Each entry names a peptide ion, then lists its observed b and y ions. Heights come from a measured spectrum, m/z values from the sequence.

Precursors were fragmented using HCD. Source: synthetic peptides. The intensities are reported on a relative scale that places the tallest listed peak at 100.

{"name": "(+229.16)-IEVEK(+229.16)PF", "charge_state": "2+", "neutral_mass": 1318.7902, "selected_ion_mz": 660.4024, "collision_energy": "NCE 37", "mzs": [263.1390, 343.2543, 472.2969, 529.3365, 571.3653, 577.8629, 620.3969, 700.4079, 749.4395, 848.5079, 977.5505, 1057.6658], "intensities": [10, 70, 41, 100, 20, 5, 20, 37, 16, 16, 24, 3], "ann": ["y2", "b1", "b2", "b5(2+)", "b3", "b6(2+)", "y3", "b4", "y4", "y5", "y6", "b5"]}

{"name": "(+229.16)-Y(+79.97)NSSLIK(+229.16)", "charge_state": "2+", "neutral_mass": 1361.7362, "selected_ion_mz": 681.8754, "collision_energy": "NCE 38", "mzs": [376.2757, 473.1999, 489.3598, 587.2428, 602.4438, 674.2748, 689.4759, 761.3068, 776.5079, 874.3909, 890.5508, 987.4750], "intensities": [100, 24, 32, 16, 14, 6, 13, 14, 11, 20, 12, 25], "ann": ["y1", "b1", "y2", "b2", "y3", "b3", "y4", "b4", "y5", "b5", "y6", "b6"]}

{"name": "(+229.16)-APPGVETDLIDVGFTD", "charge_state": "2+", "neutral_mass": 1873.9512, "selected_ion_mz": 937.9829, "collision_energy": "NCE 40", "mzs": [134.0448, 235.0925, 301.2073, 398.2601, 552.3343, 651.4027, 780.4453, 881.4930, 996.5200, 1109.6040, 1337.7150], "intensities": [5, 31, 54, 15, 64, 100, 32, 8, 72, 16, 8], "ann": ["y1", "y2", "b1", "b2", "b4", "b5", "b6", "b7", "b8", "b9", "b11"]}

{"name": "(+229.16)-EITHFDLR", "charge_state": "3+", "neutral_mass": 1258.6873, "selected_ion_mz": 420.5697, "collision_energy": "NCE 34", "mzs": [175.1190, 288.2030, 344.1823, 355.7054, 359.2128, 394.7061, 403.2299, 429.2396, 472.2969, 486.7531, 550.2984, 573.3445, 687.3573, 710.4034, 788.4050], "intensities": [13, 100, 15, 14, 27, 2, 15, 1, 29, 19, 31, 40, 7, 3, 2], "ann": ["y1", "y2", "y5(2+)", "b4(2+)", "b1", "y6(2+)", "y3", "b5(2+)", "b2", "b6(2+)", "y4", "b3", "y5", "b4", "y6"]}

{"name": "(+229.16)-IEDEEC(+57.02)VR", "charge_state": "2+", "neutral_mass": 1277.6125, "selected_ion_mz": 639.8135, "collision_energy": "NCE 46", "mzs": [175.1190, 274.1874, 343.2543, 434.2180, 472.2969, 563.2606, 587.3238, 692.3032, 716.3664, 807.3301, 845.4090, 936.3727, 1005.4396], "intensities": [100, 19, 34, 35, 27, 29, 99, 59, 58, 14, 34, 10, 5], "ann": ["y1", "y2", "b1", "y3", "b2", "y4", "b3", "y5", "b4", "y6", "b5", "y7", "b6"]}

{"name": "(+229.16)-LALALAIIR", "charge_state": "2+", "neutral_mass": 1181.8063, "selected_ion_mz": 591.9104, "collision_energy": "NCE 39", "mzs": [175.1190, 288.2030, 343.2543, 414.2914, 527.3754, 598.4125, 656.4454, 711.4966, 769.5294, 782.5338, 840.5665, 895.6178], "intensities": [86, 19, 39, 28, 28, 83, 21, 66, 18, 100, 66, 32], "ann": ["y1", "y2", "b1", "b2", "b3", "b4", "y6", "b5", "y7", "b6", "y8", "b7"]}

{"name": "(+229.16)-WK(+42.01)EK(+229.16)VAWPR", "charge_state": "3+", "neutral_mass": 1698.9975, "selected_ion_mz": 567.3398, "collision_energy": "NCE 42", "mzs": [175.1190, 272.1717, 293.6812, 416.2495, 458.2510, 493.3109, 529.2881, 536.8314, 557.8322, 586.3550, 621.8842, 628.3566, 642.8849, 714.9238, 715.3976, 985.6144, 1114.6571, 1284.7626], "intensities": [85, 65, 5, 32, 22, 27, 30, 89, 13, 100, 80, 20, 26, 14, 42, 11, 8, 4], "ann": ["y1", "y2", "b2(2+)", "b1", "y3", "y6(2+)", "y4", "b4(2+)", "y7(2+)", "b2", "b6(2+)", "y5", "y8(2+)", "b7(2+)", "b3", "y6", "y7", "y8"]}